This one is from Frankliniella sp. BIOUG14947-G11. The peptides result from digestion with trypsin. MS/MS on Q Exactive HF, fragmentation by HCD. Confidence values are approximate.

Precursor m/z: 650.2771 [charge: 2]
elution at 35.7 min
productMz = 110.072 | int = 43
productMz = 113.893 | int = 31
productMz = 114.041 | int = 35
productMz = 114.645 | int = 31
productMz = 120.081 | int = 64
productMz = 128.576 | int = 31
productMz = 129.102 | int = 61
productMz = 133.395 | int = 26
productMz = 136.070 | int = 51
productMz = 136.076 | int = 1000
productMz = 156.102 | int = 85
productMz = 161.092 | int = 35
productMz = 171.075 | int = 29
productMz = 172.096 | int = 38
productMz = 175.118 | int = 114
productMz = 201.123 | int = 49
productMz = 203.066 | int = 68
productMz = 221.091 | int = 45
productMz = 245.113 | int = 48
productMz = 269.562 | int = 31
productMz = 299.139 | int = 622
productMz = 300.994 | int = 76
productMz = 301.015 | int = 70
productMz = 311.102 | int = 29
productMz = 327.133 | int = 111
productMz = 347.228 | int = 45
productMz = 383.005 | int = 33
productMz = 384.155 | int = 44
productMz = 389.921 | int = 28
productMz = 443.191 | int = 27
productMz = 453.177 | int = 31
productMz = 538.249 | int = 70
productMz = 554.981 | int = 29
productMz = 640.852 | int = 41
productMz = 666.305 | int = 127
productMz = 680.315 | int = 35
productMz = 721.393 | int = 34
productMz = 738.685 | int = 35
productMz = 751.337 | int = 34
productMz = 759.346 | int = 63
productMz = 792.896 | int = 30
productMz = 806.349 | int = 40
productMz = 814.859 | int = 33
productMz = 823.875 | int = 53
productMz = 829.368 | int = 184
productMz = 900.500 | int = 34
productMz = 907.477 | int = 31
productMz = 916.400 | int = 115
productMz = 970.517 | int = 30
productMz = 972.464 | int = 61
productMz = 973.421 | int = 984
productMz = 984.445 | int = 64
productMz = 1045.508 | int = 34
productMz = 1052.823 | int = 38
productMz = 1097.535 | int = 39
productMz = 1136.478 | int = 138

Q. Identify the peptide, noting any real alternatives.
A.
- YYGSYQTMMR | 99%

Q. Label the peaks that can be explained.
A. imm Y at 136.076, y1+ at 175.118, YG internal at 221.091, a2+ at 299.139, b2+ at 327.133, b3+ at 384.155, b4-H2O+ at 453.177, y4+ at 538.249, y5+ at 666.305, y6+ at 829.368, y7+ at 916.400, y8+ at 973.421, y9+ at 1136.478